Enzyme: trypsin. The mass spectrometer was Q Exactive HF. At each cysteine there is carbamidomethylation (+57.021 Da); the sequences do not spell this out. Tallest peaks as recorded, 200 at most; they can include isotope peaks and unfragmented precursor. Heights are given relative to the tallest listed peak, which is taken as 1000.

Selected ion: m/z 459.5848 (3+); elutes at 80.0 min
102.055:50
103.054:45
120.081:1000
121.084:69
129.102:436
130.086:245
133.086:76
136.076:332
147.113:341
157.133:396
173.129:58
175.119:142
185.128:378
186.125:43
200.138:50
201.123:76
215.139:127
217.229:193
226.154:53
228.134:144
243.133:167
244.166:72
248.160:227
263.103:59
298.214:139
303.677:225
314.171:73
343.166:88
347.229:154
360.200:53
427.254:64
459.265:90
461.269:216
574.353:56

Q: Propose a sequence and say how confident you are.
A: IALEFDNLNVTK
Confidence: almost certain, 99%

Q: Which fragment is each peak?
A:
- imm(E), 102.06
- imm(F), 120.08
- imm(F) isotope, 121.08
- y1-H2O, 129.10
- y1-NH3, 130.09
- y1, 147.11
- a2, 157.13
- int VT-CO, 173.13
- b2, 185.13
- int NL-CO, 200.14
- int VT, 201.12
- int LE-CO, 215.14
- int NL, 228.13
- int LE, 243.13
- y2, 248.16
- int FD, 263.10
- b3, 298.21
- int ALE, 314.17
- y3, 347.23
- b4, 427.25
- y4, 461.27
- y5, 574.35

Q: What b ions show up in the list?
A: b2, b3 and b4.

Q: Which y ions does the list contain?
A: y1, y2, y3, y4 and y5.